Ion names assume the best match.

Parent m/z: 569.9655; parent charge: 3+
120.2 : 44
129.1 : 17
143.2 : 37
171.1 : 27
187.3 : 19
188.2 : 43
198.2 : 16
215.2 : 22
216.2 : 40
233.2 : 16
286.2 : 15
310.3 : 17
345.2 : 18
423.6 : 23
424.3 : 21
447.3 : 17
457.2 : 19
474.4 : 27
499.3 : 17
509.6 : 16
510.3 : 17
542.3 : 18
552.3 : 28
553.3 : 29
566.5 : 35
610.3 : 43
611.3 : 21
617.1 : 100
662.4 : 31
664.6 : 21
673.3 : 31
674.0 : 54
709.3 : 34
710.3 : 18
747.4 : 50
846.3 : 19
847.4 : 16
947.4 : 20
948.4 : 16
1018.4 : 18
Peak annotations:
120.2: F immonium
188.2: a2
198.2: b2-H2O
216.2: b2
345.2: b3-H2O
423.6: y7^2+
447.3: y4
474.4: y8^2+
509.6: y9^2+
566.5: y10^2+
610.3: y5
611.3: y5 iso1
617.1: y11^2+
673.3: y12^2+
709.3: y6
710.3: y6 iso1
846.3: y7
947.4: y8
1018.4: y9
Peptide: NTFLTLATHVYSQGR
Est. probability: 99%
Elemental formula: C76H118N22O23 | Calculated monoisotopic mass: 1706.8740 Da | Error: +0.4 ppm | Explained intensity: 53% | Cleavages seen: 10 of 14 | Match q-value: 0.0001 | Taxon: Salmonella phage | Residues whose order the peaks leave open: N1-T2, S12-R15

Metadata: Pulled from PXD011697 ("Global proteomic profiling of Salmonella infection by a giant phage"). Organism: Salmonella phage SPN3US. Sample details: material: cells; medium: M9CA medium with glucose. Digestion protease: trypsin. The experiment used Orbitrap Fusion Lumos as its mass spectrometer. MS2 resolution: low (0.5 m/z tolerance).